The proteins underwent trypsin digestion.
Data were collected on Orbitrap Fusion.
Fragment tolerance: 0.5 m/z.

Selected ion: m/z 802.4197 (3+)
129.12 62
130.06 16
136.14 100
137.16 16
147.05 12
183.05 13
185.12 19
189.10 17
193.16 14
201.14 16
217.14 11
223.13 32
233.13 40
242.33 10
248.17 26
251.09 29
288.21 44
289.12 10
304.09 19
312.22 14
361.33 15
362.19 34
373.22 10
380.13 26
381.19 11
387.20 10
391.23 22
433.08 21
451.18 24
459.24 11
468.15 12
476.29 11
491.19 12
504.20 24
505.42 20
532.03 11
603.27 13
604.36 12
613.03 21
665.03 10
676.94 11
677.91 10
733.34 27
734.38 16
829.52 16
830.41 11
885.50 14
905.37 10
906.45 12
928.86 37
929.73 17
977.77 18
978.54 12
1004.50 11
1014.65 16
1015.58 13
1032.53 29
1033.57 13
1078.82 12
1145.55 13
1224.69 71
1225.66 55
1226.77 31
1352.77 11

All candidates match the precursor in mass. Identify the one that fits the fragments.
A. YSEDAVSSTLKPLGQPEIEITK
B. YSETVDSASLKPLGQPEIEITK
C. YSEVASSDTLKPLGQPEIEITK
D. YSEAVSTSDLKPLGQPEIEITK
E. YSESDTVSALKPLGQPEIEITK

Pick D, YSEAVSTSDLKPLGQPEIEITK. Compare the matched b and y ions: 14 for A, 13 for B, 14 for C, 16 for D and 13 for E.

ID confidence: almost certain
Peak assignments: 147.05 -> y1, 248.17 -> y2, 361.33 -> y3, 603.27 -> y5, 829.52 -> y7, 1224.69 -> y11, 613.03 -> y11++, 1352.77 -> y12, 676.94 -> y12++, 733.34 -> y13++, 928.86 -> y17++, 251.09 -> b2, 380.13 -> b3, 451.18 -> b4, 129.12 -> y1-H2O, 233.13 -> b2-H2O, 362.19 -> b3-H2O, 433.08 -> b4-H2O, 223.13 -> a2, 1014.65 -> y9 or b19-NH3++, 136.14 -> Y immonium, 830.41 -> y7 isotope, 1225.66 -> y11 isotope